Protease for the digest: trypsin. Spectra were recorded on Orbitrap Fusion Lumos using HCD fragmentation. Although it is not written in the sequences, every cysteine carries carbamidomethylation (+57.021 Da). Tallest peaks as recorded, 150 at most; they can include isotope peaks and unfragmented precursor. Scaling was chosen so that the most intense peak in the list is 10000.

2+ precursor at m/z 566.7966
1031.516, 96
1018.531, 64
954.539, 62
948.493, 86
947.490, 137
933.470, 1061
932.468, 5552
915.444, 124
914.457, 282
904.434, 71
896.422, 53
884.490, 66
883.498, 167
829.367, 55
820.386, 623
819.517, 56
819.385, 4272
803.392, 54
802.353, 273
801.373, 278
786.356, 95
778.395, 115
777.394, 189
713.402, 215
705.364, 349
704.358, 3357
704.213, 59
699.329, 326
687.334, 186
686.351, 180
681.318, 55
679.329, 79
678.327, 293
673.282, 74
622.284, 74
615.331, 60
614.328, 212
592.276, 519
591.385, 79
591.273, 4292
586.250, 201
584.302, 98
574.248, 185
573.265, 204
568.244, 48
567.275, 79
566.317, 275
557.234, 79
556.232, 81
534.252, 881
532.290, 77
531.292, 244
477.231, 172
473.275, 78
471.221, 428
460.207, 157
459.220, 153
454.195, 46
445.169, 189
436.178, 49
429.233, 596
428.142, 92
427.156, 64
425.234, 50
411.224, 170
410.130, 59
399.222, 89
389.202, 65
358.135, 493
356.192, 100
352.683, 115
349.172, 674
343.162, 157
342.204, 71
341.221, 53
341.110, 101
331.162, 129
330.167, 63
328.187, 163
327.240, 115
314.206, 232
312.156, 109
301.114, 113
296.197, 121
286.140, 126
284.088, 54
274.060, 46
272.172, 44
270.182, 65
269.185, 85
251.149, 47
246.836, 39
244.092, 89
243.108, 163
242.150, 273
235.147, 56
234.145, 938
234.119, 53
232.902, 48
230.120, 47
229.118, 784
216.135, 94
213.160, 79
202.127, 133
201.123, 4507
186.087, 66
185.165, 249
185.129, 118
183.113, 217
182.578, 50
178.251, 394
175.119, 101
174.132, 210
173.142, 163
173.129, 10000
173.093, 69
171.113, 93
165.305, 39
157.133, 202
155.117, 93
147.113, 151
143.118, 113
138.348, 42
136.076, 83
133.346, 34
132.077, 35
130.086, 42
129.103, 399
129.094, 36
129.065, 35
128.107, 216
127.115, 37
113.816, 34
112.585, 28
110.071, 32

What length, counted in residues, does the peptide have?
Number of residues: 11.

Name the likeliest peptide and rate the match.
- TVIDIGGQDSK: near certain, 99%

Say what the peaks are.
y1-H2O (129.103), y1-NH3 (130.086), internal-IG-CO (143.118), y1 (147.113), internal-IG (171.113), a2 (173.129), a2 M+1 (174.132), b2-H2O (183.113), internal-VI-CO (185.165), internal-GQ (186.087), b2 (201.123), b2 M+1 (202.127), internal-VI (213.160), y2-H2O (216.135), internal-ID (229.118), internal-ID M+1 (230.120), y2 (234.145), y2 M+1 (235.147), internal-GGQ (243.108), internal-QD (244.092), internal-DIG (286.140), b3-H2O (296.197), internal-GQD (301.114), b3 (314.206), internal-VID (328.187), y3-H2O (331.162), internal-IDI (342.204), internal-DIGG (343.162), y3 (349.172), y7^2+ (352.683), internal-IGGQ (356.192), internal-GGQD (358.135), internal-IDIG (399.222), b4-H2O (411.224), b4 (429.233), y4-H2O (459.220), y4-NH3 (460.207), y4 (477.231), y5 (534.252), y6-H2O (573.265), y6-NH3 (574.248), y6 (591.273), y6 M+1 (592.276), y7-H2O (686.351), y7-NH3 (687.334), y7 (704.358), y7 M+1 (705.364), y8-H2O (801.373), y8-NH3 (802.353), y8 (819.385), y8 M+1 (820.386), y9-H2O (914.457), y9-NH3 (915.444), y9 (932.468), y9 M+1 (933.470)

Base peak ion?
The signal at m/z 173.129 corresponds to a2, namely the first 2 residues (TV), charge 1+, minus CO.